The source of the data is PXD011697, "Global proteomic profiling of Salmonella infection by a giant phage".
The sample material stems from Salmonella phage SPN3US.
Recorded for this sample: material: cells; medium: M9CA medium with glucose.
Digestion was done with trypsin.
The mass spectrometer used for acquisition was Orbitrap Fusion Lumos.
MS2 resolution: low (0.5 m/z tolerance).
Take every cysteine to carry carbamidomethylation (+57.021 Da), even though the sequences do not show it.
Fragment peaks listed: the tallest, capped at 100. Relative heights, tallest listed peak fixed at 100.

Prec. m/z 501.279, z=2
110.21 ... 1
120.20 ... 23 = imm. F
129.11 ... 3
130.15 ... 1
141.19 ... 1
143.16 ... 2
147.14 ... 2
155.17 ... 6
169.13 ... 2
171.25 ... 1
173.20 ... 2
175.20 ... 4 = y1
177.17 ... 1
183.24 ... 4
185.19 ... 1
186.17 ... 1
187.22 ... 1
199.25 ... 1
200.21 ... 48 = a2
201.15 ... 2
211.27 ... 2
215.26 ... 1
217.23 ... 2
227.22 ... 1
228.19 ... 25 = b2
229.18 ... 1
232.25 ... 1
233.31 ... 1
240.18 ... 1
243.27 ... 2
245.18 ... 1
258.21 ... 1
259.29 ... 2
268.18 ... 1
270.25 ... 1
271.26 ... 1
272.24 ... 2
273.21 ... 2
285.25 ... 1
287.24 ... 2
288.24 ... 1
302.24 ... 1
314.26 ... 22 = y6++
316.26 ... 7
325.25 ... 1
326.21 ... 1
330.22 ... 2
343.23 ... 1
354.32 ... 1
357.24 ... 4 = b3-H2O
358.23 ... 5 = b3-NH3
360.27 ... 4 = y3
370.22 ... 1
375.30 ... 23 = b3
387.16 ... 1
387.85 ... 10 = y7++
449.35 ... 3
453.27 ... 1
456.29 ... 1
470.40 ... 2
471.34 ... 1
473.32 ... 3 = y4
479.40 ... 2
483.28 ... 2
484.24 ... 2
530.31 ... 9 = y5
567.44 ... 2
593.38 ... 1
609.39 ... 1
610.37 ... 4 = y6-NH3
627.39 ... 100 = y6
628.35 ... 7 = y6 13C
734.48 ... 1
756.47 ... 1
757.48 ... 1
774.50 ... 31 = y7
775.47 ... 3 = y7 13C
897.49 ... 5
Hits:
1. NLFPGIGQR: 99%
Cleavages seen: 6 of 8 | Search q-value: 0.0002 | Precursor neutral mass: 1000.543 Da | Order not fixed by the main ion series: N1-L2, G7-Q8